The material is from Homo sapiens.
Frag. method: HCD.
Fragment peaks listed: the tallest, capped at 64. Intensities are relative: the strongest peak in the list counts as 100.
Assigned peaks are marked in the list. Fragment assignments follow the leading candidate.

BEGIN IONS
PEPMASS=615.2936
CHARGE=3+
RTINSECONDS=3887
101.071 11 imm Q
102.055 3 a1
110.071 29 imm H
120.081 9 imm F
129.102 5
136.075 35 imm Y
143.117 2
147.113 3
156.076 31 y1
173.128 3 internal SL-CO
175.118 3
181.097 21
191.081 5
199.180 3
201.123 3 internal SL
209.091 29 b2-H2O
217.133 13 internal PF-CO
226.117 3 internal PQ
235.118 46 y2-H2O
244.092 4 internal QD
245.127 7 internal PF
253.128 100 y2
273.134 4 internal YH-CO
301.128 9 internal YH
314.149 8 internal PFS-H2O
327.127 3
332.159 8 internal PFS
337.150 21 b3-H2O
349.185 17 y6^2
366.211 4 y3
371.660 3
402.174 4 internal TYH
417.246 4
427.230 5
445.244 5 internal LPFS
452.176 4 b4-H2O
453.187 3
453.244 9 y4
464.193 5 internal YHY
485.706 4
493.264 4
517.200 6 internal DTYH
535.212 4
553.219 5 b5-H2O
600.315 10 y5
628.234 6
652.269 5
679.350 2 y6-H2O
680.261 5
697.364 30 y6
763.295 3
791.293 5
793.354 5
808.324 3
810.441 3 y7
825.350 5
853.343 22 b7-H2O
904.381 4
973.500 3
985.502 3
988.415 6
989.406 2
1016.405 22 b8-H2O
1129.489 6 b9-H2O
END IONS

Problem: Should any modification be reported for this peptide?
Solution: No.

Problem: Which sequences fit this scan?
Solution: EPQDTYHYLPFSLPH
Certainty: 0.99

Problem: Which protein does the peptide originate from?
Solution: Clusterin (CLU, P10909), residues 199 to 213.

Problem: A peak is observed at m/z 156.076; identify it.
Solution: The peak at m/z 156.076 is the ion y1, which here means the last residue (H), charge 1+.

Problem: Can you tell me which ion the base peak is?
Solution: Identity of m/z 253.128: y2 - the last 2 residues (PH), charge 1+.